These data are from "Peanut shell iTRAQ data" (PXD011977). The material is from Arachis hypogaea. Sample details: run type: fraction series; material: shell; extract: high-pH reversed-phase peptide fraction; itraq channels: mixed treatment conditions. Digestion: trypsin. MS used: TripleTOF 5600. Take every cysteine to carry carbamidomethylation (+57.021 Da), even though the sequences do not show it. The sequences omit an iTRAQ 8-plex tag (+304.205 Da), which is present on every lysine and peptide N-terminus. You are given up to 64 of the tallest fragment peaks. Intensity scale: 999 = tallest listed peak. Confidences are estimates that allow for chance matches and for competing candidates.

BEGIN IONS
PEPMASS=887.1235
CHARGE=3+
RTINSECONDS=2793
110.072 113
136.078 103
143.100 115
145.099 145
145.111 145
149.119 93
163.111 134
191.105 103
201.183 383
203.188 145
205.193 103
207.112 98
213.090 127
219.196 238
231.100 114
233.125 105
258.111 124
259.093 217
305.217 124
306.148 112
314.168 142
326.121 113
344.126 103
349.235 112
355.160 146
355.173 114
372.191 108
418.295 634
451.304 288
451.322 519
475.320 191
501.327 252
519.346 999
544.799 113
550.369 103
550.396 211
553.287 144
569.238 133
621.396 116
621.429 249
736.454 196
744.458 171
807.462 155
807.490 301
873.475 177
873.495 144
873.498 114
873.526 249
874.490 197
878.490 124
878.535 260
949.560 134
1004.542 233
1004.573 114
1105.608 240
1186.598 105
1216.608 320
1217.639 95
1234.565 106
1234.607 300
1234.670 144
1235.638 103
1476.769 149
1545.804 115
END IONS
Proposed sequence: LTPQEMTELESFAAADAVK (very high, 99%)
Mods: only the fixed ones
Molecular formula: C103[13C]14H191N27[15N]2O38S
Precursor error: -20.6 ppm
Backbone bonds with an ion: 15 of 18
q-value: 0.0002
Ion assignments: 519.35 (b2); 418.30 (b1); 451.32 (y1); 1216.61 (b8-H2O); 807.49 (y5); 1234.61 (b8); 878.54 (y6); 501.33 (b2-H2O); 621.43 (y3); 1105.61 (b7); 1004.54 (b6); 550.40 (y2); 736.45 (y4); 744.46 (b4); 1476.77 (b10); 355.16 (int(PQE)); 949.56 (y7); 213.09 (int(TE-H2O)); 258.11 (int(QE)); 305.22 (intact tag); 1545.80 (b11-H2O); 231.10 (int(TE)); 873.50 (b5); 306.15 (int(SFA)); 1217.64 (b8-NH3)